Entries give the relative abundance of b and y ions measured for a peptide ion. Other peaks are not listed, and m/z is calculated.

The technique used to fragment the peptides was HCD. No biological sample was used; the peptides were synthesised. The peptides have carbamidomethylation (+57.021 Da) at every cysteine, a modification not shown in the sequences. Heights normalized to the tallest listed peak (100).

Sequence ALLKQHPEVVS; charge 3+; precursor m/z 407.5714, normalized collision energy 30
```
mz:106.050 ab:39 y1
mz:185.128 ab:13 b2
mz:205.118 ab:1 y2
mz:298.213 ab:3 b3
mz:346.216 ab:4 b6^2+
mz:394.742 ab:3 b7^2+
mz:426.307 ab:1 b4
mz:459.264 ab:100 b8^2+
mz:508.798 ab:24 b9^2+
mz:554.366 ab:2 b5
mz:558.332 ab:1 b10^2+
mz:691.425 ab:23 b6
mz:917.520 ab:2 b8
mz:1016.589 ab:1 b9
```

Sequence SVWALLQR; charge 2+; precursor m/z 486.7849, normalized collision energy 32
```
mz:175.119 ab:12 y1
mz:187.108 ab:19 b2
mz:303.178 ab:9 y2
mz:373.187 ab:9 b3
mz:393.735 ab:5 y6^2+
mz:416.262 ab:28 y3
mz:444.224 ab:6 b4
mz:529.346 ab:59 y4
mz:557.308 ab:1 b5
mz:600.383 ab:83 y5
mz:786.462 ab:100 y6
mz:885.531 ab:1 y7
```

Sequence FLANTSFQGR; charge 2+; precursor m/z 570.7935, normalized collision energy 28
```
mz:175.119 ab:3 y1
mz:232.140 ab:8 y2
mz:261.160 ab:70 b2
mz:332.197 ab:16 b3
mz:348.177 ab:1 y6^2+
mz:360.199 ab:6 y3
mz:405.199 ab:2 y7^2+
mz:440.717 ab:2 y8^2+
mz:446.240 ab:4 b4
mz:497.259 ab:4 y9^2+
mz:507.267 ab:13 y4
mz:547.287 ab:3 b5
mz:594.299 ab:29 y5
mz:634.320 ab:1 b6
mz:695.347 ab:23 y6
mz:781.388 ab:1 b7
mz:809.390 ab:37 y7
mz:880.427 ab:100 y8
mz:993.511 ab:5 y9
```

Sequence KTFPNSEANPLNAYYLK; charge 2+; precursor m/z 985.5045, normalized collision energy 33
```
mz:147.113 ab:45 y1
mz:230.150 ab:7 b2
mz:260.197 ab:57 y2
mz:377.218 ab:29 b3
mz:423.260 ab:54 y3
mz:543.764 ab:22 b10^2+
mz:586.324 ab:40 y4
mz:600.306 ab:21 b11^2+
mz:692.846 ab:100 b13^2+
mz:771.404 ab:41 y6
mz:797.399 ab:33 y14^2+
mz:804.389 ab:8 b7
mz:870.933 ab:43 y15^2+
mz:875.426 ab:10 b8
mz:912.452 ab:7 b16^2+
mz:921.457 ab:9 y16^2+
mz:981.540 ab:97 y8
mz:989.469 ab:63 b9
mz:1095.583 ab:23 y9
mz:1166.620 ab:28 y10
mz:1199.605 ab:11 b11
mz:1295.663 ab:10 y11
mz:1313.648 ab:8 b12
mz:1382.695 ab:20 y12
mz:1384.686 ab:10 b13
mz:1593.791 ab:42 y14
```

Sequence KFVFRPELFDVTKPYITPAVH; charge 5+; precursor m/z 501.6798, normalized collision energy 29
```
mz:156.077 ab:59 y1
mz:212.121 ab:40 y4^2+
mz:255.145 ab:18 y2
mz:262.645 ab:6 y5^2+
mz:276.171 ab:4 b2
mz:326.182 ab:14 y3
mz:339.708 ab:1 b5^2+
mz:423.235 ab:100 y4
mz:449.245 ab:2 y8^2+
mz:452.756 ab:4 b7^2+
mz:496.601 ab:1 y13^3+
mz:509.298 ab:11 b8^2+
mz:513.293 ab:1 y9^2+
mz:522.307 ab:1 b4
mz:524.283 ab:12 y5
mz:563.816 ab:2 y10^2+
mz:568.987 ab:3 b14^3+
mz:582.832 ab:6 b9^2+
mz:609.661 ab:1 y16^3+
mz:613.351 ab:2 y11^2+
mz:623.342 ab:44 b15^3+
mz:637.367 ab:1 y6
mz:640.345 ab:25 b10^2+
mz:661.036 ab:29 b16^3+
mz:661.695 ab:16 y17^3+
mz:670.864 ab:2 y12^2+
mz:678.409 ab:1 b5
mz:689.880 ab:11 b11^2+
mz:694.719 ab:1 b17^3+
mz:740.403 ab:12 b12^2+
mz:804.451 ab:8 b13^2+
mz:852.977 ab:2 b14^2+
mz:897.483 ab:2 y8
mz:904.504 ab:2 b7
mz:934.509 ab:2 b15^2+
mz:1279.683 ab:1 b10
```

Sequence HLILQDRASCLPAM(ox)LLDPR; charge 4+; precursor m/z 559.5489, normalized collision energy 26
```
mz:175.119 ab:5 y1
mz:272.172 ab:100 y2
mz:307.187 ab:2 y5^2+
mz:380.705 ab:4 y6^2+
mz:387.199 ab:8 y3
mz:436.568 ab:3 b11^3+
mz:464.750 ab:7 y8^2+
mz:468.919 ab:8 b12^3+
mz:492.598 ab:8 b13^3+
mz:500.283 ab:21 y4
mz:517.791 ab:2 b9^2+
mz:541.610 ab:24 b14^3+
mz:597.806 ab:33 b10^2+
mz:613.367 ab:31 y5
mz:654.348 ab:45 b11^2+
mz:655.341 ab:18 b17^3+
mz:702.874 ab:6 b12^2+
mz:738.393 ab:40 b13^2+
mz:760.402 ab:10 y6
mz:811.911 ab:22 b14^2+
mz:831.439 ab:4 y7
mz:868.453 ab:5 b15^2+
mz:928.492 ab:3 y8
mz:1307.689 ab:4 b11
```

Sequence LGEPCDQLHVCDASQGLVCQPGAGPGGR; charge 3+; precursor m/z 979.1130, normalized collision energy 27
```
mz:171.113 ab:7 b2
mz:175.119 ab:4 y1
mz:232.140 ab:2 y2
mz:300.155 ab:5 b3
mz:334.677 ab:7 y8^2+
mz:386.215 ab:9 y4
mz:398.707 ab:2 y9^2+
mz:443.236 ab:20 y5
mz:478.722 ab:11 y10^2+
mz:514.273 ab:5 y6
mz:528.256 ab:2 y11^2+
mz:571.295 ab:7 y7
mz:584.798 ab:3 y12^2+
mz:613.309 ab:3 y13^2+
mz:668.347 ab:100 y8
mz:672.266 ab:2 b6
mz:677.338 ab:3 y14^2+
mz:712.800 ab:2 b12^2+
mz:720.854 ab:2 y15^2+
mz:748.319 ab:5 b13^2+
mz:791.835 ab:8 b14^2+
mz:796.406 ab:23 y9
mz:855.864 ab:8 b15^2+
mz:884.375 ab:31 b16^2+
mz:893.902 ab:3 y18^2+
mz:913.408 ab:3 b8
mz:940.917 ab:28 b17^2+
mz:956.437 ab:82 y10
mz:990.451 ab:19 b18^2+
mz:1011.965 ab:5 y20^2+
mz:1050.467 ab:3 b9
mz:1055.505 ab:42 y11
mz:1068.507 ab:2 y21^2+
mz:1070.466 ab:5 b19^2+
mz:1132.537 ab:2 y22^2+
mz:1134.496 ab:13 b20^2+
mz:1149.536 ab:5 b10
mz:1168.589 ab:6 y12
mz:1190.050 ab:3 y23^2+
mz:1225.611 ab:21 y13
mz:1275.562 ab:2 b24^2+
mz:1309.566 ab:3 b11
mz:1318.592 ab:20 y25^2+
mz:1353.669 ab:4 y14
mz:1411.624 ab:3 y27^2+
mz:1424.593 ab:3 b12
mz:1440.701 ab:4 y15
mz:1495.630 ab:3 b13
mz:1511.738 ab:3 y16
mz:1710.721 ab:2 b15
mz:1880.827 ab:3 b17
```

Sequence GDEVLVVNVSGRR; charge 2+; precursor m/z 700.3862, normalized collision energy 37
```
mz:173.056 ab:44 b2
mz:175.119 ab:43 y1
mz:302.098 ab:100 b3
mz:331.220 ab:2 y2
mz:344.696 ab:4 y6^2+
mz:388.242 ab:3 y3
mz:394.230 ab:10 y7^2+
mz:401.167 ab:54 b4
mz:443.764 ab:11 y8^2+
mz:475.274 ab:8 y4
mz:500.307 ab:16 y9^2+
mz:514.251 ab:25 b5
mz:549.841 ab:23 y10^2+
mz:574.342 ab:5 y5
mz:613.330 ab:18 b12^2+
mz:614.362 ab:59 y11^2+
mz:671.875 ab:2 y12^2+
mz:688.385 ab:16 y6
mz:787.453 ab:25 y7
mz:886.522 ab:17 y8
mz:925.499 ab:1 b9
mz:999.606 ab:13 y9
mz:1098.674 ab:1 y10
mz:1225.654 ab:4 b12
```